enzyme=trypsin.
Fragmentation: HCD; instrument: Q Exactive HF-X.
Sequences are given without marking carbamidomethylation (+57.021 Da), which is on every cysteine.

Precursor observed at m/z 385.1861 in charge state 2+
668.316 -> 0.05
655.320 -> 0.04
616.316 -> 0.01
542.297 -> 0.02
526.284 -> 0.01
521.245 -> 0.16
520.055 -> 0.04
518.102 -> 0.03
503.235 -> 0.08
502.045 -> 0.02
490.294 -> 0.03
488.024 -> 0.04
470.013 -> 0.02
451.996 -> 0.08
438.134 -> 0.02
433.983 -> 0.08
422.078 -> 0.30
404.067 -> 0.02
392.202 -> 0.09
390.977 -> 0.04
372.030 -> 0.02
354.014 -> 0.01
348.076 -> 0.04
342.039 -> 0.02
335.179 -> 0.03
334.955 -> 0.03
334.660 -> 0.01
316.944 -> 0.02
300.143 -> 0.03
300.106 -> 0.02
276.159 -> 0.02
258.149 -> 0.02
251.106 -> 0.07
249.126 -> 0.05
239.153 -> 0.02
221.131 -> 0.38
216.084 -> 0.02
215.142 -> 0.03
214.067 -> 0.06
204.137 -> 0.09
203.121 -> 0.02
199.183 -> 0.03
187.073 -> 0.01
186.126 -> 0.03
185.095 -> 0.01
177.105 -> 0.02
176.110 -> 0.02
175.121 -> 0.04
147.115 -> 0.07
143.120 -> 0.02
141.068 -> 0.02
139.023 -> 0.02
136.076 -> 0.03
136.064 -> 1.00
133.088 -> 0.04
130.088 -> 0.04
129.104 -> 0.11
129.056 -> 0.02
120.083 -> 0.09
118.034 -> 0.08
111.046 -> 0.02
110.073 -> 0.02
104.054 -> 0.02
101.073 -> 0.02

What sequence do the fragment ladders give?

Precursor at m/z 385.1861 and 2+, hence neutral mass 768.358 Da.

From a start of water plus a proton (19.018), the y ions read from the C-terminal end:
y1 147.115: +128.097 = K
y2 204.137: +57.022 = G
y3 335.179: +131.042 = M
y4 392.202: +57.023 = G
y5 521.245: +129.043 = E
y6 668.316: +147.071 = F
Subtracting the last y ion from MH+: 101.05 = T

The match is the peptide TFEGMGK. Its calculated mass is 768.348 Da.

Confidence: 0.99
Peak assignments: a2 = 221.131, y5 = 521.245, y1-H2O = 129.104, imm. F = 120.083, y2 = 204.137, y4 = 392.202, y5-H2O = 503.235, y1 = 147.115, b2 = 249.126, y6 = 668.316, y1-NH3 = 130.088, y3 = 335.179, y2-H2O = 186.126, imm. M = 104.054, y6++ = 334.660